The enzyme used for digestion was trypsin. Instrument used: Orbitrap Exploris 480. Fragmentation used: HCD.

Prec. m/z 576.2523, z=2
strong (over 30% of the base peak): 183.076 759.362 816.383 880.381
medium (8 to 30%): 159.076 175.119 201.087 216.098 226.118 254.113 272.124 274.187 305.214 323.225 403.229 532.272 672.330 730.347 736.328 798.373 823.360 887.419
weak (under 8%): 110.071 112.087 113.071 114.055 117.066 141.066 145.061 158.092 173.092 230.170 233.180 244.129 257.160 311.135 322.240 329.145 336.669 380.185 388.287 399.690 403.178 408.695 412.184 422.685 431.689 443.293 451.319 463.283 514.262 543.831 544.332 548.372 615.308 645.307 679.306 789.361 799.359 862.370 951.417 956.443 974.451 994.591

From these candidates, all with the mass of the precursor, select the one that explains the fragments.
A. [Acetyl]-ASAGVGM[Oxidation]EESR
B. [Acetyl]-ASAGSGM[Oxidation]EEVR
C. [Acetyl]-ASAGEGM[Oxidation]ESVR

Option B.

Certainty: 99%
Fragment matches:
ion	m/z
y1	175.119
y2	274.187
y3	403.229
y4	532.272
y5	679.306
y6	736.328
y7	823.360
y7 2+	412.184
y8	880.381
y9	951.417
b1	114.055
b2	201.087
b3	272.124
b4	329.145
y1-NH3	158.092
y2-NH3	257.160
y4-H2O	514.262
y5-CH4SO	615.308
y6-CH4SO	672.330
y7-CH4SO	759.362
y7-CH4SO 2+	380.185
y7-H2O 2+	403.178
y8-CH4SO	816.383
y8-H2O	862.370
y8-H2O 2+	431.689
y9-CH4SO	887.419
y10-CH4SO	974.451
b2-H2O	183.076
b3-H2O	254.113
b4-H2O	311.135
a2	173.092
a3	244.129
internal GS-CO	117.066
internal SA-H2O	141.066
internal GS	145.061
internal SA	159.076
internal SAG	216.098
immonium R-NH3	112.087